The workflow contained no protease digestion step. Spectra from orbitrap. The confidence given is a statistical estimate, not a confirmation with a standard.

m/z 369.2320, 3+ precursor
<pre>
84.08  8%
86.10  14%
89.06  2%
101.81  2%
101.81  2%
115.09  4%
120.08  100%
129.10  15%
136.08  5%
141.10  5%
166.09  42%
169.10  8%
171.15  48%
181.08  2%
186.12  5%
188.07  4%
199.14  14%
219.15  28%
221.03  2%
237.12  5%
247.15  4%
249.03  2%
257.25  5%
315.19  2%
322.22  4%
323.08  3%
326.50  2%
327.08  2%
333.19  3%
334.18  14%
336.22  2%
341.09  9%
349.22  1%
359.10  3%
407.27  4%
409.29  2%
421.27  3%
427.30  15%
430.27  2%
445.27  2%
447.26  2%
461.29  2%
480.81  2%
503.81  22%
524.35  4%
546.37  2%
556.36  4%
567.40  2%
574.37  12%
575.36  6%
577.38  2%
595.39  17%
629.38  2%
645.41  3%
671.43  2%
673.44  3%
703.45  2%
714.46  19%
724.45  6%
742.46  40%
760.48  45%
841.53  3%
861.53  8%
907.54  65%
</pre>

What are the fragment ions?
166.09  y1 +F
237.12  y2 +A
334.18  y3 +P
447.26  y4 +L
575.36  y5 +K
703.45  y6 +K
760.48  y7 +G
907.54  y8 +F
503.81  y9^2 +V
199.14  b2 +VV
171.15  a2
141.10  int(PA-28)
169.10  int(PA)
186.12  int(GK)
219.15  int(VF-28)
247.15  int(VF)
333.19  int(FGK)
427.30  int(GKKL)
461.29  int(FGKK)
84.08  Imm-K-17
86.10  Imm-L/I
120.08  Imm-F

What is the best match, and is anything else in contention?
VVFGKKLPAF - 99%

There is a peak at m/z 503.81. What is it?
The peak at m/z 503.81 is the ion y9^2, which here means the last 9 residues (VFGKKLPAF), charge 2+.

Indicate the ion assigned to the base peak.
m/z 120.08 corresponds to Imm-F, i.e. the immonium ion of phenylalanine.

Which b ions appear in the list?
b2.

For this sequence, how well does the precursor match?
Error in ppm: +4.2 (calculated m/z 369.2305).